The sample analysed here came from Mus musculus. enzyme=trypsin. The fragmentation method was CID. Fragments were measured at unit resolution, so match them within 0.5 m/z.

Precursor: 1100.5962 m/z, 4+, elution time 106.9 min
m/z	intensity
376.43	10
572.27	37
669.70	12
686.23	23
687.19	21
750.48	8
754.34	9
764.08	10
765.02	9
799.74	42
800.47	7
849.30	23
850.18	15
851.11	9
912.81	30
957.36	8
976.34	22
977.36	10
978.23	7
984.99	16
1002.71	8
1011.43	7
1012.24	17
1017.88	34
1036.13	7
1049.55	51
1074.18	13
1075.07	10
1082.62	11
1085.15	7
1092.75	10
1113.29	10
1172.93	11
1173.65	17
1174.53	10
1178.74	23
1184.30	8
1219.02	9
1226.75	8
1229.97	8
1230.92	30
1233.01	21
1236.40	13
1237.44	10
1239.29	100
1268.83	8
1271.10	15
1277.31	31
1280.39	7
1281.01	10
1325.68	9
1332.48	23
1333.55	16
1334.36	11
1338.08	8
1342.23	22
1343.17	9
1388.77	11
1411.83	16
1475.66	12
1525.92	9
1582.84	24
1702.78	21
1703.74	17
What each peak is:
y3: 572.27
y4: 686.23
y5: 849.30
y9: 1236.40
b11: 1388.77
b15++: 912.81
b18++: 1074.18
b20++: 1173.65
b21++: 1229.97
b23++: 1338.08
b25++: 1475.66
b26++: 1525.92
b27++: 1582.84
y10-NH3: 1332.48
y20-H2O++: 1230.92
b22-H2O++: 1271.10
b30-H2O++: 1702.78
y5 isotope: 850.18
y9 isotope: 1237.44
y10-NH3 isotope: 1333.55
Candidates: {"(+229.16)-STFLPVLSSVQNLAHPPEVVLTDFQTLDGSQYNPVK(+229.16)": "90%"}
Error: +0.9 ppm | Explained intensity: 34% | Species: Mus musculus | Order not shown by the fragments: S1-Q11, N12-H15, P16-E18, T22-D23, F24-Q25, D28-Q31, P34-K36